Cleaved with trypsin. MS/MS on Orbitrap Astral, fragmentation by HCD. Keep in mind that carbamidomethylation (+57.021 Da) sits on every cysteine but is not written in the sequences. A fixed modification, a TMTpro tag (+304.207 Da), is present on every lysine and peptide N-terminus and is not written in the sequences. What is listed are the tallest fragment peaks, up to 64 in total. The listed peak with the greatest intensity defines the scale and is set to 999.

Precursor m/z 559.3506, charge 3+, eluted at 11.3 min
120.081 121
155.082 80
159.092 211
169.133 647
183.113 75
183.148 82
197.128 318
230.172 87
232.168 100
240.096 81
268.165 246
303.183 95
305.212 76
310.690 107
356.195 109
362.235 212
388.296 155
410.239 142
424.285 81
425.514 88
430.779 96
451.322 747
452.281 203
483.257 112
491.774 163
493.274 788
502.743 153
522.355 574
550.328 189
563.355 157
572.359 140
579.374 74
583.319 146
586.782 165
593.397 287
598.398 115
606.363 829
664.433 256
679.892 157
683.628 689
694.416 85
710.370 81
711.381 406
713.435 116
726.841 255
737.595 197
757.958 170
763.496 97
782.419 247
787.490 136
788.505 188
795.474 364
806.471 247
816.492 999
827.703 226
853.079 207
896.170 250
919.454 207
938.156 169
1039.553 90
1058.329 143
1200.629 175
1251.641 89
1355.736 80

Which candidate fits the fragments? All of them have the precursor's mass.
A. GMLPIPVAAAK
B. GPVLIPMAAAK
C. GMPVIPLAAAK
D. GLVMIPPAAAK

GMLPIPVAAAK, listed as A.

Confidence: 99%
Fragment assignments: internal PVA at 268.165; whole tag at 305.212; b1 at 362.235; internal PVAAA at 410.239; y6²⁺ at 430.779; y1 at 451.322; b2 at 493.274; y2 at 522.355; y3 at 593.397; b3 at 606.363; y4 at 664.433; y5 at 763.496; a5 at 788.505; b5 at 816.492